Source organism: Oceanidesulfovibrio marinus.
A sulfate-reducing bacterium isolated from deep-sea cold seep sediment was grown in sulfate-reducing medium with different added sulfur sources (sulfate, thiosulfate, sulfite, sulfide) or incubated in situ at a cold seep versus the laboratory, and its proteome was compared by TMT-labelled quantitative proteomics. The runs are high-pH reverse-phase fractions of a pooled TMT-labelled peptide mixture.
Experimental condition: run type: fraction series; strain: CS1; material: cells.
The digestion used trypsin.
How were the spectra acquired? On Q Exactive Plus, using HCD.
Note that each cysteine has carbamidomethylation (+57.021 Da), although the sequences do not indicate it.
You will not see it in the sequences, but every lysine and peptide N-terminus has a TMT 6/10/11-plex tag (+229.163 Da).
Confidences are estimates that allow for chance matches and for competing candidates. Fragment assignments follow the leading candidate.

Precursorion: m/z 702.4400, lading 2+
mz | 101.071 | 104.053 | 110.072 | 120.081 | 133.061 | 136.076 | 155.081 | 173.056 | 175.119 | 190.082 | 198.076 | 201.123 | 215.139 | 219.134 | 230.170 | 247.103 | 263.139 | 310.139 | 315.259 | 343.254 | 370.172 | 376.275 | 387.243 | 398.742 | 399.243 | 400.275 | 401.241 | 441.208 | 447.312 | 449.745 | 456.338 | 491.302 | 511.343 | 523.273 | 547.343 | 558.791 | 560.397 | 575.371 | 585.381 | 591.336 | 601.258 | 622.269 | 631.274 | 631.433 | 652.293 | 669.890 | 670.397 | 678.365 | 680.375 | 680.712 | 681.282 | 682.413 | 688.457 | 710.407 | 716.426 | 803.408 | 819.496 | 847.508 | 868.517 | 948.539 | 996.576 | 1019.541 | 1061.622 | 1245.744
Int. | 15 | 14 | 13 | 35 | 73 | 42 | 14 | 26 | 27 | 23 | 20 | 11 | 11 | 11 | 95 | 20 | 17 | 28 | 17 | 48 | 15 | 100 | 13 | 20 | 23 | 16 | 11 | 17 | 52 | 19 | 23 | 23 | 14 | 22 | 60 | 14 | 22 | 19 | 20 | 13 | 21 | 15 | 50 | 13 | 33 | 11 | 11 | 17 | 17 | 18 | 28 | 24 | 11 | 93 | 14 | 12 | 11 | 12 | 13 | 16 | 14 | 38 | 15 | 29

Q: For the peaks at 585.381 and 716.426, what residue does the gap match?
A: The gap equals 131.045 and corresponds to methionine (M), which has a residue mass of 131.040.

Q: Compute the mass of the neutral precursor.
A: Computed: 1402.865 Da. Method: (m/z − 1.00728) × 2.

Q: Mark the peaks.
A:
376.275	y1
447.312	y2
575.371	y3
688.457	y4
819.496	y5
948.539	y6
1061.622	y7
343.254	b1
456.338	b2
585.381	b3
716.426	b4
315.259	a1
101.071	imm. Q
104.053	imm. M
230.170	intact tag

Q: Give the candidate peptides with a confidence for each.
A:
* LIEMLQAK	high